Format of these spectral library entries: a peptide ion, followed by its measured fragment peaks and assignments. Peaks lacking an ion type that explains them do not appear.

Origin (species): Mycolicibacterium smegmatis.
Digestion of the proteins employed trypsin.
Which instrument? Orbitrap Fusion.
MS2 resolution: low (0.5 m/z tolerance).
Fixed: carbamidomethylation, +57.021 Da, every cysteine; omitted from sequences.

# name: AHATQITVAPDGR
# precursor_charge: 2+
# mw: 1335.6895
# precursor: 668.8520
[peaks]
(1129.68 22) y11 13C
(1128.68 71) y11
(1110.66 4) y11-18
(1058.61 13) y10 13C
(1057.66 41) y10
(957.48 5) y9 13C
(956.53 20) y9
(939.48 6) y9-17
(829.43 7) y8 13C
(828.53 20) y8
(804.49 4) b8-18
(716.48 9) y7 13C
(715.42 29) y7
(659.79 9) precursor-18^2+
(633.30 6) y12^2+
(622.36 9) b6
(614.38 11) y6
(515.31 18) y5
(509.29 11) b5
(491.20 6) b5-18
(444.28 13) y4
(427.27 7) y4-17
(381.23 8) b4
(363.22 6) b4-18
(280.18 44) b3
(262.12 8) b3-18
(232.19 61) y2
(209.17 100) b2
(181.13 23) a2
Certainty: almost certain

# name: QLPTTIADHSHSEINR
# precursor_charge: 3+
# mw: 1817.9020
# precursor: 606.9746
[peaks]
(1165.51 31) y10
(842.40 26) y7
(755.40 26) y6
(740.97 19) y13^2+
(690.54 20) y12^2+
(639.71 22) y11^2+
(618.34 23) y5
(583.44 23) y10^2+
(225.11 100) b2-17
(214.20 55) a2
Certainty: almost certain

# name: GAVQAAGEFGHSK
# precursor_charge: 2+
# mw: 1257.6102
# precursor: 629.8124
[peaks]
(1112.64 27) b12 or y11-18
(903.46 55) y9
(833.43 13) y8 13C
(832.50 35) y8
(814.43 16) b9-17 or y8-18
(761.47 44) y7
(743.38 11) y7-18
(575.33 18) y5
(428.16 17) y4
(234.19 16) y2
(228.19 43) b3
(200.21 38) a3
(147.07 100) y1
Certainty: almost certain

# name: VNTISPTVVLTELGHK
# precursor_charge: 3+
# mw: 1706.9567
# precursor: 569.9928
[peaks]
(1096.67 30) y10
(896.57 62) y8
(798.63 51) y7 13C
(797.51 100) y7
(685.34 45) y6 13C
(684.41 94) y6
(597.67 64) y11^2+
(583.27 35) y5
(454.25 38) y4
(341.26 39) y3
(315.26 31) b3
(298.09 31) b3-17
(284.11 36) y2
(214.19 62) b2
(197.14 37) b2-17
(171.15 36) y3^2+
Certainty: almost certain